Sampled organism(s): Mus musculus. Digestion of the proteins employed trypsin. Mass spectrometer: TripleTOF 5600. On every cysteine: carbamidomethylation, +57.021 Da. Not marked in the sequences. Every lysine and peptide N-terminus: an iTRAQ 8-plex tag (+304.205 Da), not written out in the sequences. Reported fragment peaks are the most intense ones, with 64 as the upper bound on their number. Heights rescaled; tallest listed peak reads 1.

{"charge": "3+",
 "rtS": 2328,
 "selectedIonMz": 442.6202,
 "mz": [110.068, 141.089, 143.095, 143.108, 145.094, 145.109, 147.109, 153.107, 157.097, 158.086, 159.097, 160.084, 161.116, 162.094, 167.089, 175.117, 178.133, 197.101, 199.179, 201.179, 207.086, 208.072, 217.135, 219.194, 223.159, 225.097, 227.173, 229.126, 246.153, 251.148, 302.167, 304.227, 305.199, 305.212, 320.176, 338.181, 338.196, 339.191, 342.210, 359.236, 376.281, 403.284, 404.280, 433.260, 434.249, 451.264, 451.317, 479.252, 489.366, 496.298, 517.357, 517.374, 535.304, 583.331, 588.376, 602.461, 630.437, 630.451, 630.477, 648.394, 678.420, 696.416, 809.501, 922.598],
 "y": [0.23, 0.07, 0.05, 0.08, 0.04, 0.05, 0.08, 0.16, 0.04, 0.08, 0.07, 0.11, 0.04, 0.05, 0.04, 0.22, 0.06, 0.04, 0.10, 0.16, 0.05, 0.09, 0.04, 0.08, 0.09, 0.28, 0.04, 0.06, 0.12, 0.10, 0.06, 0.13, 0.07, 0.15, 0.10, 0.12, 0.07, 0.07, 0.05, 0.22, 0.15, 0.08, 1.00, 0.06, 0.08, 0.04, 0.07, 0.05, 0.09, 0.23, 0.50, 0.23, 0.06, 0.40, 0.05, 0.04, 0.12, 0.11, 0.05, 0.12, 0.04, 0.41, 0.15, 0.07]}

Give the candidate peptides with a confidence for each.
VLLLSHLAR
Reliability: 99%

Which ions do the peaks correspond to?
175.117: y1, 197.101: internal SH-CO, 199.179: internal LL-CO, 207.086: internal SH-H2O, 225.097: internal SH, 227.173: internal LL, 229.126: y2-NH3, 246.153: y2, 251.148: internal HL, 305.212: whole tag, 338.181: internal LSH, 342.210: y3-NH3, 359.236: y3, 376.281: a1, 404.280: b1, 451.264: internal LLSH, 489.366: a2, 496.298: y4, 517.357: b2, 583.331: y5, 602.461: a3, 630.451: b3, 696.416: y6, 809.501: y7, 922.598: y8

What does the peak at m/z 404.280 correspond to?
The ion b1 accounts for m/z 404.280: the first residue (V), charge 1+.

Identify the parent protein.
Translocation protein SEC63 homolog (Sec63, Q8VHE0), residues 303 to 311.

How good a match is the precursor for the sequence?
Calculated m/z: 442.6239; error: -8.3 ppm.